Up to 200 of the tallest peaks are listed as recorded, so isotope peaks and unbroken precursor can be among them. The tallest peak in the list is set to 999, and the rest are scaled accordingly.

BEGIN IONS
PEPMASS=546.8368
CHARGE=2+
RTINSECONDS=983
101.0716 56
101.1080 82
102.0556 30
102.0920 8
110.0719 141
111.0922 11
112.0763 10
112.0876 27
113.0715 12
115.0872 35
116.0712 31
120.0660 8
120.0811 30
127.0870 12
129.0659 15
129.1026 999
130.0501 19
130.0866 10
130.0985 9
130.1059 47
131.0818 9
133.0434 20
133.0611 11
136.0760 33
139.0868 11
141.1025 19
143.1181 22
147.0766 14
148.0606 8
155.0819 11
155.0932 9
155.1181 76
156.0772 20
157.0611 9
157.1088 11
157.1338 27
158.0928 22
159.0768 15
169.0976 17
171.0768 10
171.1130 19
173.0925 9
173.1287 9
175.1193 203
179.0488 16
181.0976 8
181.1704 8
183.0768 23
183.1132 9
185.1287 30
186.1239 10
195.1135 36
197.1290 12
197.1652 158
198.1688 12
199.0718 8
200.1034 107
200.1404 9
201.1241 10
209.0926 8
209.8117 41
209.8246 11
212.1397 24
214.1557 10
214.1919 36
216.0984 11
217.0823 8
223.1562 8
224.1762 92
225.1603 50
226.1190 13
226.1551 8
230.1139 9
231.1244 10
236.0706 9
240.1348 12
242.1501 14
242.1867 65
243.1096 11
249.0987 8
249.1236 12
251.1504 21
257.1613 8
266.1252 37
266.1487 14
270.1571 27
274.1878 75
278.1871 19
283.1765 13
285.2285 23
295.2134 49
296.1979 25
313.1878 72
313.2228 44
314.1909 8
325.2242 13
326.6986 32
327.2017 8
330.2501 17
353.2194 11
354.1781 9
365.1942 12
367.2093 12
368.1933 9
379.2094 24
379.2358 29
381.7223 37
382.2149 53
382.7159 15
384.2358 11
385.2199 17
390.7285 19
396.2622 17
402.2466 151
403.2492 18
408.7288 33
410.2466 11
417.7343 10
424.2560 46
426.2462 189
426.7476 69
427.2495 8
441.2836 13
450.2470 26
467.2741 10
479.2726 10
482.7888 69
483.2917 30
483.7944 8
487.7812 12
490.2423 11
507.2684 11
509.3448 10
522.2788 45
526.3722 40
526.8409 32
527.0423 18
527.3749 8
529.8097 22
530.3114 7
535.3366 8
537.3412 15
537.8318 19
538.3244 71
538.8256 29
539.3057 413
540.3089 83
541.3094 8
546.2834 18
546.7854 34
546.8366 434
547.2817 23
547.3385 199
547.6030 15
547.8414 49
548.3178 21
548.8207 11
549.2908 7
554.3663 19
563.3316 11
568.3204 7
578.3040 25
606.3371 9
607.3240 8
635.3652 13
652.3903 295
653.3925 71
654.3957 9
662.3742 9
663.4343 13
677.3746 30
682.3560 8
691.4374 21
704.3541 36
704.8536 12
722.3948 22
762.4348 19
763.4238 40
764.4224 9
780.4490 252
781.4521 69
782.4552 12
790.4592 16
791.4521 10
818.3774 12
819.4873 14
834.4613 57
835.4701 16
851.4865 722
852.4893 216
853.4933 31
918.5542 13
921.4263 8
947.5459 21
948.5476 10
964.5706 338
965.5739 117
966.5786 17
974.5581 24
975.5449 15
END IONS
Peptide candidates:
1) KLAQIHQVR (prob. 99%)
Precursor mass error: +2.5 ppm; Protein: Uncharacterized protein (BOX15_Mlig014543g2, A0A267E4I6); Protein positions: 45-53; Observed mass: 1091.659 Da; Residues whose order the peaks leave open: none
Assignments:
- immonium Q, 101.07
- a1, 101.11
- immonium H, 110.07
- immonium R-NH3, 112.09
- y1-H2O, 157.11
- int. LA-CO, 157.13
- y1-NH3, 158.09
- y1, 175.12
- int. LA, 185.13
- int. AQ, 200.10
- b4-H2O++, 212.14
- int. QI-CO, 214.16
- a2, 214.19
- int. IH-CO, 223.16
- b2-H2O, 224.18
- b2-NH3, 225.16
- int. QI, 242.15
- b2, 242.19
- int. IH, 251.15
- y2-NH3, 257.16
- int. HQ, 266.13
- y4++, 270.16
- y2, 274.19
- a3, 285.23
- b3-H2O, 295.21
- b3-NH3, 296.20
- int. LAQ, 313.19
- b3, 313.22
- int. LAQ isotope, 314.19
- y5++, 326.70
- y5++ isotope, 327.20
- int. HQV, 365.19
- int. QIH, 379.21
- y6-NH3++, 382.21
- y6-NH3++ isotope, 382.72
- y3-H2O, 384.24
- y3-NH3, 385.22
- y6++, 390.73
- y3, 402.25
- y3 isotope, 403.25
- b7++, 410.25
- y7-NH3++, 417.73
- b4-NH3, 424.26
- y7++, 426.25
- y7++ isotope, 426.75
- y7++ 2nd isotope, 427.25
- b4, 441.28
- int. AQIH, 450.25
- y8++, 482.79
- y8++ isotope, 483.29
- y8++ 2nd isotope, 483.79
- int. QIHQ, 507.27
- y4-NH3, 522.28
- a5, 526.37
- a5 isotope, 527.37
- b5-NH3, 537.34
- precursor-H2O++, 537.83
- precursor-NH3++, 538.32
- precursor-NH3++ isotope, 538.83
- y4, 539.31
- y4 isotope, 540.31
- y4 2nd isotope, 541.31
- precursor++, 546.84
- precursor++ isotope, 547.34
- precursor++ 2nd isotope, 547.84
- b5, 554.37
- y5-NH3, 635.37
- y5, 652.39
- y5 isotope, 653.39
- y5 2nd isotope, 654.40
- y6-NH3, 763.42
- y6-NH3 isotope, 764.42
- y6, 780.45
- y6 isotope, 781.45
- y6 2nd isotope, 782.46
- b7, 819.49
- y7-NH3, 834.46
- y7-NH3 isotope, 835.47
- y7, 851.49
- y7 isotope, 852.49
- y7 2nd isotope, 853.49
- b8, 918.55
- y8-NH3, 947.55
- y8-NH3 isotope, 948.55
- y8, 964.57
- y8 isotope, 965.57
- y8 2nd isotope, 966.58

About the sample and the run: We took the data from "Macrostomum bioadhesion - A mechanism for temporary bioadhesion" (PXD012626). Organism: Macrostomum lignano. Conditions of this sample: strain: DV1; material: tail tissue; extract: deglycosylated. The proteins underwent Lys-N digestion. The measurements used Q Exactive as the mass spectrometer and HCD for fragmentation.